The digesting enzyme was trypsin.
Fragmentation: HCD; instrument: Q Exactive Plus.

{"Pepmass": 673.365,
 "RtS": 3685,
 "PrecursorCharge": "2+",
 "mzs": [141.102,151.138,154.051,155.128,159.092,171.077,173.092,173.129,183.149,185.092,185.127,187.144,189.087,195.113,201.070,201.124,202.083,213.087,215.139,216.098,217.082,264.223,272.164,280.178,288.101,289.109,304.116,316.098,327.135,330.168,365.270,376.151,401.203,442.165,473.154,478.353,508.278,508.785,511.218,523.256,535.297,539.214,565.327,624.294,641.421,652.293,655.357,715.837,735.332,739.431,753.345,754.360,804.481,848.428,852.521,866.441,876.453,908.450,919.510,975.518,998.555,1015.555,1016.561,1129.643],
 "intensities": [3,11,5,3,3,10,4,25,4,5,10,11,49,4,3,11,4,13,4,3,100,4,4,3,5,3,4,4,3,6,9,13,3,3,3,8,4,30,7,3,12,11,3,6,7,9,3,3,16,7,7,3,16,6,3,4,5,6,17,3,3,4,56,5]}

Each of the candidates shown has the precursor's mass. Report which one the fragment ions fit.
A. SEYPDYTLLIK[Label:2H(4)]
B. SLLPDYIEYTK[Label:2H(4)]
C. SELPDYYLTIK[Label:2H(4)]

Select C (SELPDYYLTIK[Label:2H(4)]).

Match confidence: very strong, 99%
Ion assignments: [(151.138, "y1"), (185.092, "int. PD-CO"), (187.144, "int. LT-CO"), (189.087, "a2"), (213.087, "int. PD"), (215.139, "int. LT"), (217.082, "b2"), (264.223, "y2"), (327.135, "int. YY"), (330.168, "b3"), (365.270, "y3"), (376.151, "int. PDY"), (442.165, "int. DYY"), (478.353, "y4"), (508.785, "y8 2+"), (539.214, "int. PDYY"), (565.327, "y9 2+"), (641.421, "y5"), (753.345, "int. PDYYLT"), (804.481, "y6"), (919.510, "y7"), (998.555, "y8-H2O"), (1016.561, "y8"), (1129.643, "y9")]